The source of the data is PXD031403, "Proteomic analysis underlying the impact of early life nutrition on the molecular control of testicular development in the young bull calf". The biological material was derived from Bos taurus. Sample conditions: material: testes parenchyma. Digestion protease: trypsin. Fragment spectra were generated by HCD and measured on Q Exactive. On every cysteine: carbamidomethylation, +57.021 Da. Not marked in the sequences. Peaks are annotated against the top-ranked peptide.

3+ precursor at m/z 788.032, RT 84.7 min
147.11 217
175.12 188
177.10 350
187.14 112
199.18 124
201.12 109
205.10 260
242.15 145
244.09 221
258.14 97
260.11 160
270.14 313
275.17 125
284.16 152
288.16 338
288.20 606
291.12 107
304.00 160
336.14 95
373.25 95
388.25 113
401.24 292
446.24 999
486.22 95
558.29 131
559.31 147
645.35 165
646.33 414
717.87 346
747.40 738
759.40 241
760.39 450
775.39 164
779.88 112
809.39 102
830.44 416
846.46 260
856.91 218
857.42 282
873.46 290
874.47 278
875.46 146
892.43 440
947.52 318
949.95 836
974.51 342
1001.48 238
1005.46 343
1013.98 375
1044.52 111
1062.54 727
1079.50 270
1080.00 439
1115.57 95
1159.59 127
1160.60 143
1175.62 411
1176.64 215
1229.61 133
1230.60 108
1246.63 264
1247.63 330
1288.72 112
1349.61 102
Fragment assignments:
175.12: y1+
177.10: a2+
205.10: b2+
288.20: y2+
336.14: b3+
717.87: y12++
759.40: y6+
775.39: y13++
830.44: y7+
856.91: y14++
892.43: y15++
949.95: y16++
1005.46: y17-NH3++
1013.98: y17++
1079.50: y18++
1080.00: y18++ 13C
Hits:
* GFMQDAYDGRDYLALNEDLR - tentative
* GFMQDAYDGRDYIALNEDLR - tentative
These differ only by I and L, which have the same mass.
Neutral mass: 2361.074 Da
Probably mixed in: SSLLLDTVTSIPSSR [z=2] - b3+ 288.16, b4+ 401.24, y4+ 446.24, y7+ 747.40, y9+ 947.52, y10+ 1062.54, y11+ 1175.62, y12+ 1288.72